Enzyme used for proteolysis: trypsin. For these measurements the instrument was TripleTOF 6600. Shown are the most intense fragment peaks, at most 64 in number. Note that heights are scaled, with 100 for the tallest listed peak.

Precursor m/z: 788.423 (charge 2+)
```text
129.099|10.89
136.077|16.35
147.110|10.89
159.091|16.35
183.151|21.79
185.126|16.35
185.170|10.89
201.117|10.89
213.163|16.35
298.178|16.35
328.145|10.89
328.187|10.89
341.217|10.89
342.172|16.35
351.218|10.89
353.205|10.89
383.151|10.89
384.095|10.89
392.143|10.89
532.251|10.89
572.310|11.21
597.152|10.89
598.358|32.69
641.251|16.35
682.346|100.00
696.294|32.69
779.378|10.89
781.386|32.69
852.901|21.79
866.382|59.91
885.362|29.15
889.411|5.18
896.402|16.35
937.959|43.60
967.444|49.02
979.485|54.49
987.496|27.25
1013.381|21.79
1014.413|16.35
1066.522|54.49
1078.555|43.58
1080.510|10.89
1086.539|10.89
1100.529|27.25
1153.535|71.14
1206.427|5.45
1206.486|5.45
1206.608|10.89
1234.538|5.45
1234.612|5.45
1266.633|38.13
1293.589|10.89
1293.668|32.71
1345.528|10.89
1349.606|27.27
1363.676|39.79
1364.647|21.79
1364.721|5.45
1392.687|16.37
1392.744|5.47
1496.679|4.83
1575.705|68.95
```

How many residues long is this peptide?
A total of 14 residues.

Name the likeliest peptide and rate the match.
LVPLSVADDVTQYR (99%)

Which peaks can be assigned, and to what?
781.386 is y(6) | 896.402 is y(7) | 967.444 is y(8) | 1066.522 is y(9) | 1153.535 is y(10) | 1266.633 is y(11) | 1363.676 is y(12) | 682.346 is y(12)^2 | 213.163 is b(2) | 298.178 is int(PLS) | 136.077 is Y immonium

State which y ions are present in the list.
y6, y7, y8, y9, y10, y11 and y12.

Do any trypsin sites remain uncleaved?
The peptide contains none.

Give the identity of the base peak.
It is y(12)^2 at m/z 682.346: the last 12 residues (PLSVADDVTQYR), charge 2+.